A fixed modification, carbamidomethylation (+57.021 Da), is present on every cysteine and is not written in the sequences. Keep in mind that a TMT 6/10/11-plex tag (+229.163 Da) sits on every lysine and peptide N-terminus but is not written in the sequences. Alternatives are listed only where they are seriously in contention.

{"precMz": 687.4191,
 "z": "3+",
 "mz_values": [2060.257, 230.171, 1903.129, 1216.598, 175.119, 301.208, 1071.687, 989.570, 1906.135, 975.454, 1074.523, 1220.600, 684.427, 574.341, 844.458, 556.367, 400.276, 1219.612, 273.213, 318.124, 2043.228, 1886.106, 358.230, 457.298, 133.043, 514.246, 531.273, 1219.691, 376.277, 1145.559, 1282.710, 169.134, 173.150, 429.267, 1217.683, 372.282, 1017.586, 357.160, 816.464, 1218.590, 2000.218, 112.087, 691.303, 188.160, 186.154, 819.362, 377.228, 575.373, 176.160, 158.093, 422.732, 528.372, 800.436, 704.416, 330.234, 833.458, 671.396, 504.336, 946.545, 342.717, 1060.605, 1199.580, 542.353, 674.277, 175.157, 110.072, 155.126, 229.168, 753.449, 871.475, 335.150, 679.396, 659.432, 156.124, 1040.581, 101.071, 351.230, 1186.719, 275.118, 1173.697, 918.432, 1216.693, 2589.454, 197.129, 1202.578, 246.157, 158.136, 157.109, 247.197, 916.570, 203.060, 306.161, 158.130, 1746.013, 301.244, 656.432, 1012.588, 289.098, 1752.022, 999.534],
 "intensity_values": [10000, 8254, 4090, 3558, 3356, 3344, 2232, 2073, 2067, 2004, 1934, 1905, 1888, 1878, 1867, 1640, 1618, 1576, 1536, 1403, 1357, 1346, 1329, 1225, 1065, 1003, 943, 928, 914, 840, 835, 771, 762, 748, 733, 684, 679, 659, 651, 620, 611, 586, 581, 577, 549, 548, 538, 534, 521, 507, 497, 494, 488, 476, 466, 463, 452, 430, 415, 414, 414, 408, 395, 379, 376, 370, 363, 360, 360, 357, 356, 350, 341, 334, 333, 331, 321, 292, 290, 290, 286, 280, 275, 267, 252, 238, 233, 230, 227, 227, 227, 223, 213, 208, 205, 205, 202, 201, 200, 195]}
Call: KGTEDALLKNQR (fairly high, 90%)
PTMs: only the fixed ones | Formula: C81[13C]12H161N22[15N]3O26 | Calculated mass: 2059.2358 Da | Mass error: -0.2 ppm | Bonds covered: 5 of 11 | Protein match: Serum response factor-binding protein 1 (SRFBP1, Q8NEF9) | Neutral mass: 2059.235 Da
Identified fragments: precursor = 2060.257 | cleaved tag = 230.171 | y1 = 175.119 | y7 = 1071.687 | b5 = 989.570 | b4-NH3^2 = 429.267 | imm R-NH3 = 112.087 | y1-NH3 = 158.093 | b6 = 1060.605 | imm Q = 101.071 | y8 = 1186.719 | b7 = 1173.697 | y1-H2O = 157.109

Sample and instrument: The sample was sourced from Homo sapiens. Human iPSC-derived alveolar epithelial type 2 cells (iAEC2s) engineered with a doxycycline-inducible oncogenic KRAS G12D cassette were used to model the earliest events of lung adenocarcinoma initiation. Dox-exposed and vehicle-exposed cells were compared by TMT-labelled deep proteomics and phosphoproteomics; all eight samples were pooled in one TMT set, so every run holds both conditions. Recorded for this sample: strain: iPSC line with NKX2-1 GFP and SFTPC tdTomato reporters; material: iPSC-derived alveolar epithelial type 2 cells; genotype: doxycycline-inducible KRAS G12D in AAVS1; extract: whole proteome; tmt mix: doxycycline vs vehicle. Proteins were subjected to digestion with trypsin. The spectra were recorded on Q Exactive HF-X. Note that fragments of known charge are reported as if singly charged.